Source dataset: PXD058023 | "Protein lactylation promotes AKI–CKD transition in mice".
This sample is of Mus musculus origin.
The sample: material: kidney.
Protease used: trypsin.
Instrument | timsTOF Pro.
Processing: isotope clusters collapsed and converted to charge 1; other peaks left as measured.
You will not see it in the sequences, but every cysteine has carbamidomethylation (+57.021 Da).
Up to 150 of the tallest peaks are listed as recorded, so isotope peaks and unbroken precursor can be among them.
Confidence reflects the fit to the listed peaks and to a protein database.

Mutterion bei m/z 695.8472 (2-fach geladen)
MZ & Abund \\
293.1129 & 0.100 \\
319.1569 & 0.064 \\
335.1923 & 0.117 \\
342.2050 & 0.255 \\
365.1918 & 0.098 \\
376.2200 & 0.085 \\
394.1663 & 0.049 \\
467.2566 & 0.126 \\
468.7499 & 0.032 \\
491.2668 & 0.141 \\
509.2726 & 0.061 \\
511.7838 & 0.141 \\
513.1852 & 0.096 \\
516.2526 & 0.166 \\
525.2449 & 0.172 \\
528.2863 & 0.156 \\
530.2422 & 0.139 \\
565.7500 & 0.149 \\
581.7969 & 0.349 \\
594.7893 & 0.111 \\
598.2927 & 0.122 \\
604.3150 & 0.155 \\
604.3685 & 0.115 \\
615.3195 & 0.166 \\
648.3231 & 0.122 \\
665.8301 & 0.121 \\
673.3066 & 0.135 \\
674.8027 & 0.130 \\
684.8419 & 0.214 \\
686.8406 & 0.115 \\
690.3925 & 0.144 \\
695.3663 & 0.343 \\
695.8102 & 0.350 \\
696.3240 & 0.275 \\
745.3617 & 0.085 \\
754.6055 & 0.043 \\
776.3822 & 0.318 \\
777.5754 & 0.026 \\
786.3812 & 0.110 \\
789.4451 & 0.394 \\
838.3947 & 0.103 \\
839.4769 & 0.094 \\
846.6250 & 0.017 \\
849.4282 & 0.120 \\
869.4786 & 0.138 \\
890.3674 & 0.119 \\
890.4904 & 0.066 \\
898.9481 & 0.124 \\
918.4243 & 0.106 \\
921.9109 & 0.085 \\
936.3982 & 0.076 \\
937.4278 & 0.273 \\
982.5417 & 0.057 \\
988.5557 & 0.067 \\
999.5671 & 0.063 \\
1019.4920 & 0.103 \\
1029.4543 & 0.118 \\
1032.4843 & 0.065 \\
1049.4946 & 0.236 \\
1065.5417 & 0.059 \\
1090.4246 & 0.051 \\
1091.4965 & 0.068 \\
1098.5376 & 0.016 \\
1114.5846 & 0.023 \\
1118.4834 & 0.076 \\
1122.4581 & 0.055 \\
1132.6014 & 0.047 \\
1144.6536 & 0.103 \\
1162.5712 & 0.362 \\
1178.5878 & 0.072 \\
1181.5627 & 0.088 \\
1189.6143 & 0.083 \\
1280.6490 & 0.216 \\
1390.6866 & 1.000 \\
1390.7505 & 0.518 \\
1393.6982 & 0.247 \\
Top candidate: EVILCKDQDGK[hydroxyisobutyryl] (likely, 75%); EVILCK[hydroxyisobutyryl]DQDGK (unlikely, 10%)
These differ only in where the modification sits.
From protein: Syntenin-1 (Sdcbp, O08992); Position in protein: 115-125; Taxon: Mus musculus; Observed mass: 1389.680 Da
Peak labels (top candidate): 342.21 [b3+], 516.25 [y8-H2O++], 525.24 [y8++], 581.80 [y9++], 615.32 [b5+], 686.84 [p-H2O++], 776.38 [y6+], 936.40 [y7+], 1032.48 [y8-NH3+], 1049.49 [y8+], 1162.57 [y9+], 1390.69 [p+]